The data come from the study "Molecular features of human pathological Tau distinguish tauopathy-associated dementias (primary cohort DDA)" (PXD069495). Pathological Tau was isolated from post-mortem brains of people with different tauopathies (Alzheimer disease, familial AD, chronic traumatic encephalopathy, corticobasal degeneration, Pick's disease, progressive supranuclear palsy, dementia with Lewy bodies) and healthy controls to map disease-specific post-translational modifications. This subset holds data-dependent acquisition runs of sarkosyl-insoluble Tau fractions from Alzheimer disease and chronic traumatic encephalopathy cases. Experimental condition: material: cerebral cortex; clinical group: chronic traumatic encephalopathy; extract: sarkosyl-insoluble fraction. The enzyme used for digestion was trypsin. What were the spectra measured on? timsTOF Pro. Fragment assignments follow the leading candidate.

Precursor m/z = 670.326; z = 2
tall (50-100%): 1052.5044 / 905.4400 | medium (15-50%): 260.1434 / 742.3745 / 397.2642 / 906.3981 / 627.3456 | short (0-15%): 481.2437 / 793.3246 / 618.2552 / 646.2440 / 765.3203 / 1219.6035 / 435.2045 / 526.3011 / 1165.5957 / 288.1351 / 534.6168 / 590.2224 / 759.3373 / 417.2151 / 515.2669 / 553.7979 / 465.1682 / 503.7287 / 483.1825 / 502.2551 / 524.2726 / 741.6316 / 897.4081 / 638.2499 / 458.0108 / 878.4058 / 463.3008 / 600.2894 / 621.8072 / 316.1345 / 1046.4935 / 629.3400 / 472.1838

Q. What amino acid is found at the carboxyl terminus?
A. It is lysine (K).

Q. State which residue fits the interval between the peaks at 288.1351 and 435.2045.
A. Difference 147.0694, in line with phenylalanine (F) (residue mass 147.0684).

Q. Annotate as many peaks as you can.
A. [(526.3011, "y4"), (627.3456, "y5"), (742.3745, "y6"), (905.4400, "y7"), (1052.5044, "y8"), (1165.5957, "y9"), (288.1351, "b2"), (435.2045, "b3"), (260.1434, "a2"), (481.2437, "int TEHL"), (483.1825, "int DTEH")]

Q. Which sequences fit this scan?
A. C[+71.0371]IFYDTEHLK
Conf.: confident
Other possibilities: nothing close

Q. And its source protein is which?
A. WD repeat-containing protein 44 (WDR44, Q5JSH3), residues 716 to 725.

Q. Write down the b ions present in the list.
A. b2 and b3.